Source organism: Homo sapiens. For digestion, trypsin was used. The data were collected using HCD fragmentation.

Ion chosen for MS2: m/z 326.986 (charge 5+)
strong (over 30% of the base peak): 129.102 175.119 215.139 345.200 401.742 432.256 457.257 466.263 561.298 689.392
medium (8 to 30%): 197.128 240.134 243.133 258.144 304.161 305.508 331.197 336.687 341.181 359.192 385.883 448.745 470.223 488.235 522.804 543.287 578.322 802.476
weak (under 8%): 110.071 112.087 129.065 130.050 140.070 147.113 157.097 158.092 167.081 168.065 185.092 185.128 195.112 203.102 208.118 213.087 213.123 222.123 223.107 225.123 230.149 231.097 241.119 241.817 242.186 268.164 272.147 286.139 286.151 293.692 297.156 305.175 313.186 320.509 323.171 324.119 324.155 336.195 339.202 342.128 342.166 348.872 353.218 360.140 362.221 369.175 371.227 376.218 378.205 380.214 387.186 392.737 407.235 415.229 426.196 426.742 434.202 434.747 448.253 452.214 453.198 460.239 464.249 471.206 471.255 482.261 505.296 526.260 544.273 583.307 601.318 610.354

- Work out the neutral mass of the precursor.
  The value is 1629.894 Da, the product of (m/z − 1.00728) and 5.

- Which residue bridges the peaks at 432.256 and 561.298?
  Spacing 129.042 -> glutamate (E), residue mass 129.043.

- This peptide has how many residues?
  The peptide is 13 residues long.

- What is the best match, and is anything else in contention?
  VKETELELKEKER [secure]

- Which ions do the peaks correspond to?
  immonium R-NH3 = 112.087, y1-NH3+ = 158.092, y1+ = 175.119, int(ET-CO) = 203.102, y3-NH3++ = 208.118, int(ET-H2O) = 213.087, int(EL-CO) = 215.139, int(EL-H2O) = 225.123, int(KE-CO) = 230.149, int(ET) = 231.097, int(KE-H2O) = 240.134, int(LK) = 242.186, int(EL) = 243.133, int(KE) = 258.144, y6+++ = 268.164, y4-H2O++ = 272.147, y2-H2O+ = 286.151, y2+ = 304.161, y5-H2O++ = 336.195, y5-NH3++ = 336.687, b3-H2O+ = 339.202, int(KET-H2O) = 341.181, int(ETE-H2O) = 342.128, y5++ = 345.200, y8+++ = 348.872, int(ELK-H2O) = 353.218, int(KET) = 359.192, int(ETE) = 360.140, int(EKE-H2O) = 369.175, int(ELK) = 371.227, int(EKE) = 387.186, y6-H2O++ = 392.737, y6++ = 401.742, y3-NH3+ = 415.229, y3+ = 432.256, y7-H2O++ = 457.257, y7++ = 466.263, int(KETE) = 488.235, y8++ = 522.804, y4-H2O+ = 543.287, y4-NH3+ = 544.273, y4+ = 561.298, y9-H2O++ = 578.322, y5+ = 689.392, y6+ = 802.476